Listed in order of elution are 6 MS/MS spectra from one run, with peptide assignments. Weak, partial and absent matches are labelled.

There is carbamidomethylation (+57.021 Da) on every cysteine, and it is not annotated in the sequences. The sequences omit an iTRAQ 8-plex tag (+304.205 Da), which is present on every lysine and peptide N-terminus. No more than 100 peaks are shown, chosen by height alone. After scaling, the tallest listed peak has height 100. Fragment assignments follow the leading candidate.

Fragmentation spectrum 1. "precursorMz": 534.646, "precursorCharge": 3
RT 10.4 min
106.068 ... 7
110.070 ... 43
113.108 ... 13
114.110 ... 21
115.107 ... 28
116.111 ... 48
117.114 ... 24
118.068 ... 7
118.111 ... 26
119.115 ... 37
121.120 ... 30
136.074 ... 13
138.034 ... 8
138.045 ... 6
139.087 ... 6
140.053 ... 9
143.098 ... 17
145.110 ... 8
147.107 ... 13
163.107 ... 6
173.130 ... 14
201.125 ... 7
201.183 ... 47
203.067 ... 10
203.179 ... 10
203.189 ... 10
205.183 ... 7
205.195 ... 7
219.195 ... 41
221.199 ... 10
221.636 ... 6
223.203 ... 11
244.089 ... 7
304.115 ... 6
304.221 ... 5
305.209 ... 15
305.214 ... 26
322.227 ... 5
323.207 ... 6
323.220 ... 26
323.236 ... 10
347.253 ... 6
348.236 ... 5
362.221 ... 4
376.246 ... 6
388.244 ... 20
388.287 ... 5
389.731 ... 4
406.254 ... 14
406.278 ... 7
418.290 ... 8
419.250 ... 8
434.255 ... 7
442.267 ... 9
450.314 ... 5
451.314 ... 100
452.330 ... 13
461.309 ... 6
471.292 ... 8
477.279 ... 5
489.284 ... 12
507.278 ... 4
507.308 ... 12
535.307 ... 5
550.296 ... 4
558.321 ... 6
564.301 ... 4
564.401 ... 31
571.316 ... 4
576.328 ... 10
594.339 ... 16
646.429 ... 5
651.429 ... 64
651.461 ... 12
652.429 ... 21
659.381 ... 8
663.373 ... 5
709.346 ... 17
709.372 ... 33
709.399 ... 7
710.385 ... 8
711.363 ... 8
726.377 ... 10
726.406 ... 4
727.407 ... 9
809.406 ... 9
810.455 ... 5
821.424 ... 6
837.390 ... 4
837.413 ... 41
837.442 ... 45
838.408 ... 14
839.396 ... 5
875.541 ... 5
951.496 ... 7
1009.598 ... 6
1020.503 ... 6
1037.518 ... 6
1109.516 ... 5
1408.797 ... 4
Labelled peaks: 451.31 = y1+ +K | 564.40 = y2+ +I | 651.43 = y3+ +S | 406.25 = b1+ +T | 507.31 = b2+ +T | 594.34 = b3+ +S | 709.37 = b4+ +D | 837.41 = b5+ +Q | 1037.52 = b7+ +IS | 875.54 = y5-NH3+ | 576.33 = b3-H2O+ | 1020.50 = b7-NH3+ | 442.27 = internal-QISI | 305.21 = whole tag | 113.11 = tag reporter | 114.11 = tag reporter | 115.11 = tag reporter | 116.11 = tag reporter | 117.11 = tag reporter | 118.11 = tag reporter | 119.12 = tag reporter | 121.12 = tag reporter | 652.43 = y3+ 13C
Peptide call: TTSDQISIK as its M+1 isotope
Confidence: 85%
Runners-up: TTSDQ(deam)ISIK (10%)
The 1 Da shift has two readings: isotope or deamidation.

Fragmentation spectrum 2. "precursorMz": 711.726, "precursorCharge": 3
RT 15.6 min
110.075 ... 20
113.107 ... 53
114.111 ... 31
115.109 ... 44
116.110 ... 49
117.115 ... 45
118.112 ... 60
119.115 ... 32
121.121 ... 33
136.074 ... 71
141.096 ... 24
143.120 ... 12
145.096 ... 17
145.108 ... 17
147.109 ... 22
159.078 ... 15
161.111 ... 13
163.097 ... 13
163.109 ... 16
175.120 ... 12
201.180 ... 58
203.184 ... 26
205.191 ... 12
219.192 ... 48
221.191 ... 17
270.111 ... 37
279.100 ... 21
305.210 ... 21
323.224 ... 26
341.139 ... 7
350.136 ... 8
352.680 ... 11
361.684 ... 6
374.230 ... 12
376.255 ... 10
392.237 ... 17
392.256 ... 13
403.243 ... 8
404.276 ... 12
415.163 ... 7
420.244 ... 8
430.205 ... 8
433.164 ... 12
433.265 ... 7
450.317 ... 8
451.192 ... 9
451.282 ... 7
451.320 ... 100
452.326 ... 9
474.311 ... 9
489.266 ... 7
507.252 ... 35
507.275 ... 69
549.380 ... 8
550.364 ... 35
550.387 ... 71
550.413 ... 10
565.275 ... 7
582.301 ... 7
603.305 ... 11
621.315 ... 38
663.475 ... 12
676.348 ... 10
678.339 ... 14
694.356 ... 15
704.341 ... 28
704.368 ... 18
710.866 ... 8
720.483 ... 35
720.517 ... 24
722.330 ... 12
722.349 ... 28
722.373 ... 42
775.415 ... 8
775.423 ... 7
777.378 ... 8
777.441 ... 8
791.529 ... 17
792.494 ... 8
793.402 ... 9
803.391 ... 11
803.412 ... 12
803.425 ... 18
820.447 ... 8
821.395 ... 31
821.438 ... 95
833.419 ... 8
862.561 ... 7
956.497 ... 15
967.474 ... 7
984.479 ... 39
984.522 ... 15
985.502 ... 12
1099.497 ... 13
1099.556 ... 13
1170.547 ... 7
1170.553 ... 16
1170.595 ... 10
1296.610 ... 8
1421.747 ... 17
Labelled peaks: 451.32 = y1+ +K | 550.39 = y2+ +V | 663.48 = y3+ +I | 720.48 = y4+ +G | 791.53 = y5+ +A | 862.56 = y6+ +A | 392.24 = b1+ +S | 507.28 = b2+ +N(deam) | 621.32 = b3+ +N | 722.37 = b4+ +T | 821.44 = b5+ +V | 984.48 = b6+ +Y | 1170.55 = b8+ +N(deam)A | 489.27 = b2-H2O+ | 603.31 = b3-H2O+ | 704.34 = b4-H2O+ | 803.43 = b5-H2O+ | 967.47 = b6-NH3+ | 956.50 = a6+ | 350.14 = internal-YN(deam)A | 136.07 = immonium Y | 305.21 = whole tag | 113.11 = tag reporter | 114.11 = tag reporter | 115.11 = tag reporter | 116.11 = tag reporter | 117.12 = tag reporter | 118.11 = tag reporter | 119.12 = tag reporter | 121.12 = tag reporter | 452.33 = y1+ 13C
Peptide call: SN(deam)NTVYN(deam)ATAAGIVK
Confidence: 90%

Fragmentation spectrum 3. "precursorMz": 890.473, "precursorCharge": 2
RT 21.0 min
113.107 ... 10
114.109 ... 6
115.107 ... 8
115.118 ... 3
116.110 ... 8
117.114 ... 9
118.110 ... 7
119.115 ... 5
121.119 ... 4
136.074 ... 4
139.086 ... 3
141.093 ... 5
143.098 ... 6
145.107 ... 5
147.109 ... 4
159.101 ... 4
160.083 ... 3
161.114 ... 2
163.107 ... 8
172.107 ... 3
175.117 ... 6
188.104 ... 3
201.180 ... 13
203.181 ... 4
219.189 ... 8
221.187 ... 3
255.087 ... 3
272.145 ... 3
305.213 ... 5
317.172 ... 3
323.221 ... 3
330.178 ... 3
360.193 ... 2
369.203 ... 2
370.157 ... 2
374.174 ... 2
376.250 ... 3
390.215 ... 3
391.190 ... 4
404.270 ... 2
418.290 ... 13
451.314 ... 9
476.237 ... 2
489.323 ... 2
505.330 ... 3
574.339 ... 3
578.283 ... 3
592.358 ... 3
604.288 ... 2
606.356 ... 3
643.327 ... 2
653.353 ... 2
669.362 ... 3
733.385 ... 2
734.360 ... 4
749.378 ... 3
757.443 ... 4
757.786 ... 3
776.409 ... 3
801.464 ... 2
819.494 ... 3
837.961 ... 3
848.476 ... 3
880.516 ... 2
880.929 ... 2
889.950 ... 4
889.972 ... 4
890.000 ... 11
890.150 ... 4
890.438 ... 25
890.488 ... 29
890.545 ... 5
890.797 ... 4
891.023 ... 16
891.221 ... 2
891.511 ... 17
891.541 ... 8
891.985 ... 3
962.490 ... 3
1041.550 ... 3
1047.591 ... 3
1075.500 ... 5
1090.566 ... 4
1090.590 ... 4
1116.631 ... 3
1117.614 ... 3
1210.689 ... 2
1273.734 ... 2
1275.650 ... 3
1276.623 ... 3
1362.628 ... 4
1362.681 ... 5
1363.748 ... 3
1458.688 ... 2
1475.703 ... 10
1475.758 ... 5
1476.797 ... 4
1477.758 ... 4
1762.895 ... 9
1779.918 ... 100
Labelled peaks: 175.12 = y1+ +R | 391.19 = y3+ +TN(deam) | 1075.50 = y9+ | 1362.63 = y12+ +SSI | 418.29 = b1+ +L | 505.33 = b2+ +S | 592.36 = b3+ +S | 819.49 = b5+ +IN | 1047.59 = b7+ +VE | 374.17 = y3-NH3+ | 574.34 = b3-H2O+ | 801.46 = b5-H2O+ | 1779.92 = precursor+ | 305.21 = whole tag | 113.11 = tag reporter | 114.11 = tag reporter | 115.11 = tag reporter | 115.12 = tag reporter | 116.11 = tag reporter | 117.11 = tag reporter | 118.11 = tag reporter | 119.12 = tag reporter | 121.12 = tag reporter
Peptide call: LSSINVENVETN(deam)R
Confidence: 80%

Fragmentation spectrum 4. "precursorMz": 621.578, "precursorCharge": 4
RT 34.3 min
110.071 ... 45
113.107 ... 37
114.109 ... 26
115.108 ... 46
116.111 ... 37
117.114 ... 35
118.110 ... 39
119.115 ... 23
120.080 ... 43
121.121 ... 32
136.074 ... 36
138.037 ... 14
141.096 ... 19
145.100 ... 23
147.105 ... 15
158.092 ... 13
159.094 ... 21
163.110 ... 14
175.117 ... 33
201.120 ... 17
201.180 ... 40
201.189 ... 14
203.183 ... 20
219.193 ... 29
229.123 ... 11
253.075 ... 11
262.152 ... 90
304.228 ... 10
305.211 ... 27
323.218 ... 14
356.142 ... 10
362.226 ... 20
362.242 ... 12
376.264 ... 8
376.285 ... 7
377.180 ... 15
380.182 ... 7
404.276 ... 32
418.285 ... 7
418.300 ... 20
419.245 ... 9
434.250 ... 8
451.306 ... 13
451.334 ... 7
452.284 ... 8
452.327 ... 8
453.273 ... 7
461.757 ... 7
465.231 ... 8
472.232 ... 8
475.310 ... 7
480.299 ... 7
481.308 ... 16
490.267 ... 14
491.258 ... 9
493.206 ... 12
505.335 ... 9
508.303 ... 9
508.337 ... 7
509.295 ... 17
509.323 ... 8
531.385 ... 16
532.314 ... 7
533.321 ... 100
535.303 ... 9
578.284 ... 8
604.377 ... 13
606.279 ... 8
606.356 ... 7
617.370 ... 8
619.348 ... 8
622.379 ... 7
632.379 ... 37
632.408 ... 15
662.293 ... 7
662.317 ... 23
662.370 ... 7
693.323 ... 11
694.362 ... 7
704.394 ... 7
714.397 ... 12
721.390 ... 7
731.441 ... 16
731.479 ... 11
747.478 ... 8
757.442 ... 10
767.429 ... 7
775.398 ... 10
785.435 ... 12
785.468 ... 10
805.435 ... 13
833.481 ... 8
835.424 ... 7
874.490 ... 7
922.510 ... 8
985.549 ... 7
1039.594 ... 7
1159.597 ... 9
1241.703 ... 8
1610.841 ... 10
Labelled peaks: 175.12 = y1+ +R | 262.15 = y2+ +S | 377.18 = y3+ +N(deam) | 490.27 = y4+ +L | 662.32 = y6+ +GD | 775.40 = y7+ +I | 1159.60 = y11+ | 404.28 = b1+ +V | 533.32 = b2+ +E | 805.44 = b12++ | 158.09 = y1-NH3+ | 376.29 = a1+ | 505.34 = a2+ | 493.21 = internal-PEEH | 110.07 = immonium H | 305.21 = whole tag | 113.11 = tag reporter | 114.11 = tag reporter | 115.11 = tag reporter | 116.11 = tag reporter | 117.11 = tag reporter | 118.11 = tag reporter | 119.12 = tag reporter | 121.12 = tag reporter
Peptide call: VEVVTPEEHLGDVIGDLN(deam)SR
Confidence: 99%

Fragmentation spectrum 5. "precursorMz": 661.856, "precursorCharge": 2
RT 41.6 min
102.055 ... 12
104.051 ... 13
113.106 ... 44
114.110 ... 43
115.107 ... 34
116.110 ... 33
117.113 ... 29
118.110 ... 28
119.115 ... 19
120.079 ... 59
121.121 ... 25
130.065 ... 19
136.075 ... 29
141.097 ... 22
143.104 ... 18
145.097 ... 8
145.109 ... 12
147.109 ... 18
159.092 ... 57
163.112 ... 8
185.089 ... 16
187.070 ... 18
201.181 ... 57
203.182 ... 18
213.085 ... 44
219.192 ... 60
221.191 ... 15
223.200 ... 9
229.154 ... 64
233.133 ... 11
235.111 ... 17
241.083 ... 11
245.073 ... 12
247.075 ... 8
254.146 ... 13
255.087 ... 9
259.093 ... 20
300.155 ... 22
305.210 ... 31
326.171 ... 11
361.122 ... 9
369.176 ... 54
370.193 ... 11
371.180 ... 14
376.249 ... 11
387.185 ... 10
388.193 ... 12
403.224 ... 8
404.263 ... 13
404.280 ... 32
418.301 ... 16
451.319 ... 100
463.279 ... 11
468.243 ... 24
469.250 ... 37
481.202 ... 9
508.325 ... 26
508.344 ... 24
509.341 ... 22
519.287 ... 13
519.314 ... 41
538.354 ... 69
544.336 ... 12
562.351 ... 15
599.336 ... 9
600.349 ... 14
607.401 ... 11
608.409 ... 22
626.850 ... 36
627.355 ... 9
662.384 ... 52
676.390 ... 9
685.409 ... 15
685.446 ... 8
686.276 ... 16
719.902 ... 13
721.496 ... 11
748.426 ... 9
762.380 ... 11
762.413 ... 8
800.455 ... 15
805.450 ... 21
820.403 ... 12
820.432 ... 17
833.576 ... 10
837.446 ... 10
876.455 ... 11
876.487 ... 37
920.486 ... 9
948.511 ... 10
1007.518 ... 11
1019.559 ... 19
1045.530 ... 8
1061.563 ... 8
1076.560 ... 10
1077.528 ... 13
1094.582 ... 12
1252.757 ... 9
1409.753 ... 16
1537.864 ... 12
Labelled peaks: 229.15 = y2+ +PI | 376.25 = b1+ +A | 463.28 = b2+ +S | 562.35 = b3+ +V | 748.43 = b4+ +W | 805.45 = b5+ +G | 876.49 = b6+ +A | 1007.52 = b7+ +M | 544.34 = b3-H2O+ | 1076.56 = b8-H2O+ | 104.05 = immonium M | 159.09 = immonium W | 305.21 = whole tag | 113.11 = tag reporter | 114.11 = tag reporter | 115.11 = tag reporter | 116.11 = tag reporter | 117.11 = tag reporter | 118.11 = tag reporter | 119.12 = tag reporter | 121.12 = tag reporter
Peptide call: ASVWGAMSPI
Confidence: 90%

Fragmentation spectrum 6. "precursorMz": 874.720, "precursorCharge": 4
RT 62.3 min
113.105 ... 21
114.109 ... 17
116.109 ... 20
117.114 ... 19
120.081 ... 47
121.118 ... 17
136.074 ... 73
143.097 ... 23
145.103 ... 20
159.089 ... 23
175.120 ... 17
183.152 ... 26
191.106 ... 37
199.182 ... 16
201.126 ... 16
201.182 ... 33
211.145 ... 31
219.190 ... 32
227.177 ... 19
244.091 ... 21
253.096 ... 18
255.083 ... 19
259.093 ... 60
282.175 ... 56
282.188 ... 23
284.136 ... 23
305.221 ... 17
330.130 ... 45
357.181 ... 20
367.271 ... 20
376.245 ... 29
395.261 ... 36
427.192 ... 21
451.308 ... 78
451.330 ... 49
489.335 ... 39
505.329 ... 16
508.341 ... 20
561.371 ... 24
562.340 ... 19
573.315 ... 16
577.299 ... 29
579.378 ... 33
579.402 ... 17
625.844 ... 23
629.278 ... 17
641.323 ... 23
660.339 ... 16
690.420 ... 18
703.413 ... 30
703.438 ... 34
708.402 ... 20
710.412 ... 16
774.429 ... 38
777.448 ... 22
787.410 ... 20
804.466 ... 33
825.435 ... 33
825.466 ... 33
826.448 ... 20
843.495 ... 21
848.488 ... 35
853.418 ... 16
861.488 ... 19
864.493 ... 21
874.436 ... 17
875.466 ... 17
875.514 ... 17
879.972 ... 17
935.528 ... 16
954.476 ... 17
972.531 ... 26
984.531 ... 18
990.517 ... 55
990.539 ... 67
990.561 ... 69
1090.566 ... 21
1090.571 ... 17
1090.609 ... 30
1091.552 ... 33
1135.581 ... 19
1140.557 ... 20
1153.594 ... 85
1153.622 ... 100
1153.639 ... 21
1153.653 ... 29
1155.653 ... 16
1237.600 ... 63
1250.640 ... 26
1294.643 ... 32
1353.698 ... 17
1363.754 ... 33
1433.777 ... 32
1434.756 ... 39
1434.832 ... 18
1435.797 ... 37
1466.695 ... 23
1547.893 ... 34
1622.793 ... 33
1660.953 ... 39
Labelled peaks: 451.31 = y1+ +K | 579.38 = y2+ +Q | 710.41 = y3+ +M | 825.44 = y4+ +D | 954.48 = y5+ +E | 1140.56 = y6+ +W | 1237.60 = y7+ +P | 1294.64 = y8+ +G | 1466.70 = y10+ +GD | 1622.79 = y12+ +GV | 376.25 = b1+ +A | 489.34 = b2+ +I | 703.44 = b4+ +VD | 861.49 = b6+ +AS | 990.54 = b7+ +E | 1153.59 = b8+ +Y | 1250.64 = b9+ +P | 1363.75 = b10+ +L | 1434.76 = b11+ +A | 1660.95 = b13+ +II | 562.34 = y2-NH3+ | 843.50 = b6-H2O+ | 972.53 = b7-H2O+ | 1135.58 = b8-H2O+ | 395.26 = internal-PLAI | 136.07 = immonium Y | 159.09 = immonium W | 113.11 = tag reporter | 114.11 = tag reporter | 116.11 = tag reporter | 117.11 = tag reporter | 121.12 = tag reporter
Peptide call: AIVDASEYPLAIILVGVGDGPWEDMQK as its M+1 isotope
Confidence: 99%

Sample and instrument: The biological material was derived from Arachis hypogaea. The sample: run type: fraction series; material: shell; extract: high-pH reversed-phase peptide fraction; itraq channels: mixed treatment conditions. Proteolytic enzyme: trypsin. The data come from TripleTOF 5600.